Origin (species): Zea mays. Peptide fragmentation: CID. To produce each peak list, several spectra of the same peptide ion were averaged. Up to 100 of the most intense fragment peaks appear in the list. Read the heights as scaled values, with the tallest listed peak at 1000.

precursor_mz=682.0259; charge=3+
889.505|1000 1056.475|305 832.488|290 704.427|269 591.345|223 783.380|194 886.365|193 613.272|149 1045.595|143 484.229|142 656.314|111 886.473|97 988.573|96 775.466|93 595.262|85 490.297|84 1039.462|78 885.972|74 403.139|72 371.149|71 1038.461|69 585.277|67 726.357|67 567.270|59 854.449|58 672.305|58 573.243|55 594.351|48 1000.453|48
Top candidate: SGEPITADDLGVGGALTVLMK (confidence 0.99)
PTMs: none
Formula: C88H150N22O31S
Intensity explained: 86%
Backbone bonds with an ion: 14 of 20
Order taken from the database: S1-E3, V18-K21
Matched peaks: y4 = 490.30 | y5 = 591.35 | y6 = 704.43 | y7 = 775.47 | y8 = 832.49 | y9 = 889.51 | y10 = 988.57 | y11 = 1045.60 | y18(2+) = 885.97 | b4 = 371.15 | b5 = 484.23 | b6 = 585.28 | b7 = 656.31 | b9 = 886.37 | b11 = 1056.48 | b6-H2O = 567.27 | b11-H2O = 1038.46 | internal-TADD = 403.14 | internal-PITADD = 613.27 | y18(2+) isotope = 886.47 | b11-H2O isotope = 1039.46